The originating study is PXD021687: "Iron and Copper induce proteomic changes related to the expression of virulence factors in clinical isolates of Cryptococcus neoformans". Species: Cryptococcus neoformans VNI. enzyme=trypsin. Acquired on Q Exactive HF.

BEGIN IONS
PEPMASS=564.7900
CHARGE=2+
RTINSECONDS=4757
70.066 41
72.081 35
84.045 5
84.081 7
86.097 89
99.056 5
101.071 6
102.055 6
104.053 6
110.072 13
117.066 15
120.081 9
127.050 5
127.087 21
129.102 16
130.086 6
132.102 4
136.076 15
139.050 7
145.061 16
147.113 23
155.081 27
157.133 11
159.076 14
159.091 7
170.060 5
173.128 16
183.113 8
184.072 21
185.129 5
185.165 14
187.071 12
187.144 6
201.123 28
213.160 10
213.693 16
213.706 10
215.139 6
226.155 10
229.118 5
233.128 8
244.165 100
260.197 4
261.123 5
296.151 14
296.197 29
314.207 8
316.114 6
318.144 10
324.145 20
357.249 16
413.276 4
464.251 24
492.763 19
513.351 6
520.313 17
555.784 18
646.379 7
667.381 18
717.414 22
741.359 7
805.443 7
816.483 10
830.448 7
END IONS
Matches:
1) GSGPYFYLPK (0.99)
Modified residues: none | Bonds covered: 8 of 9 | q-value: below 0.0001 | Protein match: Malate synthase (CNAG_05653, J9W232) | Residues: 202-211 | Organism: Cryptococcus neoformans | Measured neutral mass: 1127.565 Da | Order not fixed by the main ion series: G1-S2
Labelled peaks:
y1 147.113
y2 244.165
y3 357.249
y4 520.313
y5 667.381
y6 830.448
y7(2+) 464.251
y8(2+) 492.763
b2 145.061
y1-18 129.102
y1-17 130.086
y2-18 226.155
b2-18 127.050
b3-18 184.072
a2 117.066
parent-18(2+) 555.784
int(GP-28) 127.087
int(GP) 155.081
int(PY-28) 233.128
int(PY) 261.123
int(GPY) 318.144
imm(P) 70.066
imm(K-17) 84.081
imm(L/I) 86.097
imm(F) 120.081
imm(Y) 136.076
Looks chimeric with: VTIVAADSLIK (2+, m/z 565.34): b2 201.123, y2 260.197, b3 314.207, b4 413.276, y6 646.379, y7 717.414, y8 816.483